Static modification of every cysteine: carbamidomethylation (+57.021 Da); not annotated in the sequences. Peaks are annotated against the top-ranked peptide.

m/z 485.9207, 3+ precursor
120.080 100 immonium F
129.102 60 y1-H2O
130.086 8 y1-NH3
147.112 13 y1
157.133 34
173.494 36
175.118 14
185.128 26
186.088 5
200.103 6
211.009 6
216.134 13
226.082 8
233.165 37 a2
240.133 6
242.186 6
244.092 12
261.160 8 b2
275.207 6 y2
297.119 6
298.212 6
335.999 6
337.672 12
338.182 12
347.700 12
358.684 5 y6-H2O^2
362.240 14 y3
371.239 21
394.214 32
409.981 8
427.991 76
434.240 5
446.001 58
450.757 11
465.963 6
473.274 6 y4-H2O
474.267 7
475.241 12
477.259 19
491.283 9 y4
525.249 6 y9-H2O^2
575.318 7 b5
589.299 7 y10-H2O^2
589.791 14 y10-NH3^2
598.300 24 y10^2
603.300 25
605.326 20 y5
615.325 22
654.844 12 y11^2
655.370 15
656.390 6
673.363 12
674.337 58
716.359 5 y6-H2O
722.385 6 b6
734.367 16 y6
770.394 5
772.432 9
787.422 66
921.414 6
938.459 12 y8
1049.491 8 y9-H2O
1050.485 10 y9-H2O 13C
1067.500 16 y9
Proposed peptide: FLKEGFENESKK [confident]
Chemical formula: C66H102N16O21; Calculated monoisotopic mass: 1454.7405 Da; Matched intensity: 38%; Bond coverage: 11 of 11; Organism: Mus musculus
Likely interfering peptide: ALLAQHYR (2+), giving 175.118 -> y1, 185.128 -> b2, 298.212 -> b3, 338.182 -> y2, 475.241 -> y3, 603.300 -> y4, 674.337 -> y5, 787.422 -> y6

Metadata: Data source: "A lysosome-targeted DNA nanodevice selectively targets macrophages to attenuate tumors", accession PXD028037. Derived from Mus musculus. Cells lysed in 4% sodium deoxycholate, reduced with DTT, alkylated with iodoacetamide, trypsin digested overnight, SDC removed by TFA precipitation, desalted on Oasis HLB µElution plate; LC-MS/MS on Orbitrap Fusion Lumos. Digest: trypsin. Acquisition: HCD on Orbitrap Fusion Lumos.